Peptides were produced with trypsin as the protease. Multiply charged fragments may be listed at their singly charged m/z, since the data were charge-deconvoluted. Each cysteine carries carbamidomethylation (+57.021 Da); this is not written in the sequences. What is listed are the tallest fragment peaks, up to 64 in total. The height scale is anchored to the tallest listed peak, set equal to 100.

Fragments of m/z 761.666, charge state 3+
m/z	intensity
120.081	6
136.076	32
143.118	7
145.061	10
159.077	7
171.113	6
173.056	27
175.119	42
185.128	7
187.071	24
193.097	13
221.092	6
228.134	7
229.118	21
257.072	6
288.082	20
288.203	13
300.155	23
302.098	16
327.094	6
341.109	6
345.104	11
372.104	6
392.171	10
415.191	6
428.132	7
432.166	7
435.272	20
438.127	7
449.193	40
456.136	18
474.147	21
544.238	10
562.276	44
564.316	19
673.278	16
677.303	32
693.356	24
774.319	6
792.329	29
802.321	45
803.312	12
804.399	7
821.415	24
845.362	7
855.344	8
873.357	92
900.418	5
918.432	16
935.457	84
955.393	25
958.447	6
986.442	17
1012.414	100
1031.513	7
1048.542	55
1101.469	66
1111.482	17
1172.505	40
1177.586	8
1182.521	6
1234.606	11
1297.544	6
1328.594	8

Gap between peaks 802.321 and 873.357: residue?
A residue mass of 71.037, that of alanine (A), matches the observed gap of 71.036.

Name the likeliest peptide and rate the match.
REEEEEALN[Deamidated]AVGYDDIGGCR (0.99)

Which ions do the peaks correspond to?
136.08 (immonium Y); 143.12 (int. AV-CO); 159.08 (int. N[Deamidated]A-CO); 171.11 (int. AV); 175.12 (y1); 185.13 (int. AL); 187.07 (int. N[Deamidated]A); 193.10 (int. GY-CO); 221.09 (int. GY); 228.13 (int. AVG); 229.12 (int. LN[Deamidated]); 300.16 (int. ALN[Deamidated]); 392.17 (y3); 415.19 (b3); 432.17 (y4-NH3); 449.19 (y4); 544.24 (b4); 562.28 (y5); 673.28 (b5); 677.30 (y6); 774.32 (y7-H2O); 792.33 (y7); 802.32 (b6); 845.36 (a7); 855.34 (b7-H2O); 873.36 (b7); 955.39 (y8); 958.45 (a8); 986.44 (b8); 1012.41 (y9); 1101.47 (b9); 1111.48 (y10); 1172.51 (b10); 1182.52 (y11); 1297.54 (y12); 1328.59 (b12)

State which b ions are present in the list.
b3, b4, b5, b6, b7, b8, b9, b10 and b12.